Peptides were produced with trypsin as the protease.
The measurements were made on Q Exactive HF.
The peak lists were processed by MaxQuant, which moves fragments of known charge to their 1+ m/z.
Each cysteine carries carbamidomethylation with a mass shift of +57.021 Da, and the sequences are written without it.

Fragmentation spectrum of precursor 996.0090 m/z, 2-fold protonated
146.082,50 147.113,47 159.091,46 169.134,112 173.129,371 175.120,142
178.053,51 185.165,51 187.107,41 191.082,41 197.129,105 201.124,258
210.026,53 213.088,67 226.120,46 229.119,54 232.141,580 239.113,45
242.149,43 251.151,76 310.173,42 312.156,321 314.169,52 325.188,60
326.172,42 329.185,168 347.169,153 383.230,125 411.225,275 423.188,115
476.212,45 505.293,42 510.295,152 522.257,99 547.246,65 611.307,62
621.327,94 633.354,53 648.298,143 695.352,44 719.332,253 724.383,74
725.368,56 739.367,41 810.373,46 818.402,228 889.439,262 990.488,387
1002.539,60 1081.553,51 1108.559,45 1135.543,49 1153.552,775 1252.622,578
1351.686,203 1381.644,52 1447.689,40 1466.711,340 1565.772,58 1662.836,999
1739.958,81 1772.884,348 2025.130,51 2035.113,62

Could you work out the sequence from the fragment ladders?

Taking the precursor at m/z 996.0090 with its charge of 2+, we get a neutral mass of 1990.003 Da.

y series, read from the C-terminus, beginning at water plus a proton (19.018):
y1 175.120: +156.102 = R
y2 232.141: +57.021 = G
y3 347.169: +115.028 = a gap consistent with D
y4 476.212: +129.043 = E
y5 547.246: +71.034 = A
y6 648.298: +101.052 = T
y7 719.332: +71.034 = A
y8 818.402: +99.070 = V
y9 889.439: +71.037 = A
y10 990.488: +101.049 = T
y11 1153.552: +163.064 = Y
y12 1252.622: +99.070 = V
y13 1351.686: +99.064 = V
y14 1466.711: +115.025 = D
y15 1565.772: +99.061 = V
y16 1662.836: +97.064 = P
What is left from the last y ion to MH+: 328.17 = a stretch that the mass alone does not identify

The b-ion series, read from the N-terminus, with a start of 1.007 (one proton):
b2 201.124: +200.117 = a mass that would fit L/I + S, or T + V
b3 329.185: +128.061 = Q

These singly charged ions give only part of the sequence: <gap 200.117>QPVDVVYTAVATAE<gap 115.028>GR.

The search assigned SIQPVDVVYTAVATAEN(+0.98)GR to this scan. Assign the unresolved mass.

Gap 200.117 -> SI (200.116)
Gap 115.028 -> N(+0.98) (115.027)
Calculated mass 1990.001 Da; observed 1990.003 Da.

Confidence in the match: very strong, 99%
Annotated peaks: 175.12 is y(1), 232.14 is y(2), 347.17 is y(3), 476.21 is y(4), 547.25 is y(5), 648.30 is y(6), 719.33 is y(7), 818.40 is y(8), 889.44 is y(9), 990.49 is y(10), 1153.55 is y(11), 1252.62 is y(12), 1351.69 is y(13), 1466.71 is y(14), 1565.77 is y(15), 1662.84 is y(16), 201.12 is b(2), 329.19 is b(3), 1135.54 is y(11)-H2O, 1772.88 is y(17)-H2O, 312.16 is b(3)-NH3, 173.13 is a(2), 169.13 is int(PV-CO), 197.13 is int(PV), 226.12 is int(QP), 242.15 is int(IQ), 314.17 is int(VDV), 325.19 is int(QPV), 411.23 is int(PVDV), 510.30 is int(PVDVV)